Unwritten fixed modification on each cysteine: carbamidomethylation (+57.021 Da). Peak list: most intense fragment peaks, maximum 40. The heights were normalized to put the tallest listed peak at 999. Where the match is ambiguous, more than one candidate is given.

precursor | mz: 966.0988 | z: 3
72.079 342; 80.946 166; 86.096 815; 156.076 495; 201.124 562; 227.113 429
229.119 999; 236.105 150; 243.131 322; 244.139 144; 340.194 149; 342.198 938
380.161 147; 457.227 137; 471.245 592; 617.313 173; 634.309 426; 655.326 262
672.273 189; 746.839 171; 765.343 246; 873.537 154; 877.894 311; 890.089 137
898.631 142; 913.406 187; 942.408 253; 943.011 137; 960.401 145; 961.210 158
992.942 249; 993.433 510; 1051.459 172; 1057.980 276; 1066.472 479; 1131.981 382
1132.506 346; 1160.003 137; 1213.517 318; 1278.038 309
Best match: DLLEYMFTEFDDGVAVGSHDPSMIAH
Assignment confidence: 99%
Formula: C128H186N30O43S2
Calculated mass: 2895.2731 Da
Backbone bonds with an ion: 15 of 25
Observed mass: 2895.275 Da
Order not shown by the fragments: D1-L2, F10-D11, D12-V16, G17-D20, P21-S22
Interpreted peaks: 72.079 Imm-V, 86.096 Imm-L/I, 156.076 y1+, 201.124 a2+, 227.113 y2+, 229.119 b2+, 243.131 internal LE, 340.194 y3+, 342.198 b3+, 380.161 internal MFT, 471.245 b4+, 634.309 b5+, 655.326 y6+, 746.839 y15++, 765.343 b6+, 877.894 y17++, 942.408 y18++, 992.942 y19++, 1051.459 y10+, 1066.472 y20++, 1131.981 y21++, 1132.506 y11-H2O+, 1213.517 b22++, 1278.038 y23++

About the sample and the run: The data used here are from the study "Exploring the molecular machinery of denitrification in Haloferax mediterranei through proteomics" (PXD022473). The sample analysed here came from Haloferax mediterranei ATCC 33500. The sample: strain: R-4 (ATCC 33500); material: membrane fraction (detergent micelles); genotype: wild type; treatment: anaerobic with 50 mM nitrate (denitrifying); time: 6 days anaerobic incubation; medium: 20% salt water with 0.5% yeast extract; extract: Triton X-100 solubilised membrane proteins; method: reversed-phase peptide LC, positive ESI QTOF, Auto MS/MS. Digestion: trypsin. These are CID spectra.